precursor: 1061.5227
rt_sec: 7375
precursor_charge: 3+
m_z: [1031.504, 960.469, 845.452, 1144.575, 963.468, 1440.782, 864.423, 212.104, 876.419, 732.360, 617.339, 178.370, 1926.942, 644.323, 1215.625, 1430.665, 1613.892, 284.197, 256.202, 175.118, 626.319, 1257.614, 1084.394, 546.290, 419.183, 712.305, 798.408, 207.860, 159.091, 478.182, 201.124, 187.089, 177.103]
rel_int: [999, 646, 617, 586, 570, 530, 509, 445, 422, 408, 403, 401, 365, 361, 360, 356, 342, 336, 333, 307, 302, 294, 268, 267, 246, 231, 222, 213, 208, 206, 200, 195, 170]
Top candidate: [Carbamidomethyl]-ILSDTGMTPGGGIPTPNWDALADIDAGGGVTR
Confidence: low, 40%
Observed mass: 3181.546 Da
Labelled peaks:
- 175.118: y1
- 546.290: y6
- 617.339: y7
- 732.360: y8
- 845.452: y9
- 960.469: y10
- 1031.504: y11
- 1144.575: y12
- 1215.625: y13
- 864.423: y17^2
- 963.468: y19^2
- 284.197: b2
- 644.323: b6
- 876.419: b8
- 1257.614: b13
- 626.319: b6-H2O
- 256.202: a2
- 201.124: int LS
- 212.104: int PN
- 159.091: immonium W

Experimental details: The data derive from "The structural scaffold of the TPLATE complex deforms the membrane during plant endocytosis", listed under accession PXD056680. The origin of the sample is Arabidopsis thaliana. Protease: trypsin.